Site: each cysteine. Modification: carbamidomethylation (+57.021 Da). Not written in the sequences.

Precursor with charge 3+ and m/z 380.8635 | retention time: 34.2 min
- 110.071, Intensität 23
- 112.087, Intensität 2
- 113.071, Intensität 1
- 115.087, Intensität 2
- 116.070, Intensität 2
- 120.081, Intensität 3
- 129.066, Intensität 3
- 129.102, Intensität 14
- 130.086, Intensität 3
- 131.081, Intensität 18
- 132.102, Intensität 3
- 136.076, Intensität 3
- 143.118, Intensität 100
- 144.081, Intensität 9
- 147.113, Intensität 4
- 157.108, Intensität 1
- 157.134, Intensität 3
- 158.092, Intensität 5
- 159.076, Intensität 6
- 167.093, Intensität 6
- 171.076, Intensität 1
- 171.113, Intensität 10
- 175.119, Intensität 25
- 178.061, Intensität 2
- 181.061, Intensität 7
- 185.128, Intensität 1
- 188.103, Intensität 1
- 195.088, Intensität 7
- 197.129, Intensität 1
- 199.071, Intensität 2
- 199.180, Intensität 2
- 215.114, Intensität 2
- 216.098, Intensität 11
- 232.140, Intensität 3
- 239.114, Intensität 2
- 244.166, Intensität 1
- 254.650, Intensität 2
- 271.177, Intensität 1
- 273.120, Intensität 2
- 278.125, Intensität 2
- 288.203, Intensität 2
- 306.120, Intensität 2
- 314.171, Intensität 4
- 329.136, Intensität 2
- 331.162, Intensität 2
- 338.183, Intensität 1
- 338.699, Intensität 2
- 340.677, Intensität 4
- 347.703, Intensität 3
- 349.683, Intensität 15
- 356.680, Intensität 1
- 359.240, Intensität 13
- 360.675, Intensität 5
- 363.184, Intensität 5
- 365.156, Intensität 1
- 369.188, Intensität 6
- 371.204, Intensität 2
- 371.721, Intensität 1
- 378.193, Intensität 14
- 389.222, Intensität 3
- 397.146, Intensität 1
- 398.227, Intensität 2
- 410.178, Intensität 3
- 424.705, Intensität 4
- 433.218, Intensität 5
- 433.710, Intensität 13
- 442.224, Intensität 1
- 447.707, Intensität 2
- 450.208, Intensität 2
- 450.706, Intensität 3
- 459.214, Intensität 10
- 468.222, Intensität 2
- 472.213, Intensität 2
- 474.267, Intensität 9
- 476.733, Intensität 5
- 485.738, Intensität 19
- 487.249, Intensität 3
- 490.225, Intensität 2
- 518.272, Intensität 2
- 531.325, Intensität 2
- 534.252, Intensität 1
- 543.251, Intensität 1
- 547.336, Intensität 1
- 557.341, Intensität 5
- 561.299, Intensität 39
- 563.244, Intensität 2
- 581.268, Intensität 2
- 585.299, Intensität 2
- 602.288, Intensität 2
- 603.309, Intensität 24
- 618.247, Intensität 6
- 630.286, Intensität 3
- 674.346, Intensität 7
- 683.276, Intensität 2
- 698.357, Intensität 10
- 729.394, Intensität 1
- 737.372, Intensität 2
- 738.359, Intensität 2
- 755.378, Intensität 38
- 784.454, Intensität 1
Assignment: GISQGHSDALR
Reliability: near certain, 99%
Theoretical neutral mass: 1139.5683 Da | Intensity explained: 63% | Bonds covered: 9 of 10 | Observed mass: 1139.569 Da | Order not shown by the fragments: G1-I2
Annotated peaks: 143.12 (a2), 561.30 (y5), 755.38 (y7), 175.12 (y1), 110.07 (immonium H), 485.74 (y9++), 349.68 (y6++), 378.19 (y7++), 359.24 (y3), 433.71 (y8-NH3++), 216.10 (int. SQ), 698.36 (y6), 171.11 (b2), 474.27 (y4), 195.09 (int. GH), 369.19 (y7-H2O++), 167.09 (int. GH-CO), 433.22 (y8-H2O++), 158.09 (y1-NH3), 476.73 (y9-H2O++), 340.68 (y6-H2O++), 157.13 (int. AL-CO), 410.18 (int. SQGH), 273.12 (int. SQG), 112.09 (immonium R-NH3), 288.20 (y2), 738.36 (y7-NH3), 737.37 (y7-H2O), 185.13 (int. AL), 397.15 (int. GHSD), 271.18 (y2-NH3), 157.11 (y1-H2O), 188.10 (int. SQ-CO), 442.22 (y8++)

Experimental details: Protein cleavage by trypsin. How were the spectra acquired? On Orbitrap Exploris 480, using HCD.